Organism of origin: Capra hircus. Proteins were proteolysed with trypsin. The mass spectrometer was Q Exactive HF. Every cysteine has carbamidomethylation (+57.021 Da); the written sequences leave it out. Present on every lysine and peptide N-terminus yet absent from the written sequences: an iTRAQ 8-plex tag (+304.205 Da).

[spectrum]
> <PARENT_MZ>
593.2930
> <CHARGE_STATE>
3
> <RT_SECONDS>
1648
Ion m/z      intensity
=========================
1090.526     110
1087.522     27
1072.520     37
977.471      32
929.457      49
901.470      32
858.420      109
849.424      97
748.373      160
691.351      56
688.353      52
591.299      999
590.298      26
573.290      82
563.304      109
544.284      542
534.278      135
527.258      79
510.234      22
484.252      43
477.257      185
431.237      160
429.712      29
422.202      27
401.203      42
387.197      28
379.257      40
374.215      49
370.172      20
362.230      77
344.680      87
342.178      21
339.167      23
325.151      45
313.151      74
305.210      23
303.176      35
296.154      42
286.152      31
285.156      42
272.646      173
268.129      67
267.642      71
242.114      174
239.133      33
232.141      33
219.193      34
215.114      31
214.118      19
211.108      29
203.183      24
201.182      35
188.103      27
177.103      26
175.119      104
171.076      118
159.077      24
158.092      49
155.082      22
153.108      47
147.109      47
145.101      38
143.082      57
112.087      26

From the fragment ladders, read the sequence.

At charge 3+, a precursor m/z of 593.2930 gives a neutral mass of 1776.857 Da.

From the C-terminus, the y series, with water plus one proton (19.018) as its origin:
y1 175.119: +156.101 = R
y2 232.141: +57.022 = G
y3 303.176: +71.035 = A
y4 374.215: +71.039 = A
y5 431.237: +57.022 = G
y6 544.284: +113.047 = P(+15.99)
y7 691.351: +147.067 = F
y8 748.373: +57.022 = G
y9 849.424: +101.051 = T
y? 977.471: +128.047 = tentatively Q, or A + G, order unknown
y? 1090.526: +113.055 = P(+15.99)
Step from the final y ion to the whole peptide (MH+): 687.34 = a gap of unknown composition

For the b series, read from the N-terminus and start from a proton (1.007):
b1 362.230: +361.223 = G with the terminal +304.21
b2 477.257: +115.027 = D
b3 534.278: +57.021 = G
b4 591.299: +57.021 = G
b5 688.353: +97.054 = P
b? 858.420: +170.067 = a gap of unknown composition
b? 929.457: +71.037 = A
b? 1087.522: +158.065 = tentatively A + S, or G + T, order unknown

Given the precursor mass, the b ion at 858.420 and the y ion at 977.471 break bonds that are 57.02 apart: G

Match: GDGGPP[Oxidation]GATGFP[Oxidation]GAAGR, calculated mass 1776.870 Da.

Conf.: 0.90
Assignments: imm. R-NH3 (112.087); internal AA (143.082); internal GP (155.082); y1-NH3 (158.092); internal TG (159.077); internal P[Oxidation]G (171.076); y1 (175.119); internal PP[Oxidation] (211.108); y2-NH3 (215.114); y2 (232.141); internal P[Oxidation]GA (242.114); internal GPP[Oxidation] (268.129); y6^2+ (272.646); y3-NH3 (286.152); y3 (303.176); whole tag (305.210); internal P[Oxidation]GAA (313.151); internal GGPP[Oxidation] (325.151); internal PP[Oxidation]GA (339.167); b1 (362.230); internal P[Oxidation]GAAG (370.172); y4 (374.215); y5 (431.237); b2 (477.257); y6-NH3 (527.258); b3 (534.278); y6 (544.284); a4 (563.304); b4-H2O (573.290); b4 (591.299); b5 (688.353); y7 (691.351); y8 (748.373); y9 (849.424); b7 (858.420); a8 (901.470); b8 (929.457); y11 (977.471); y12-H2O (1072.520); b10 (1087.522); y12 (1090.526)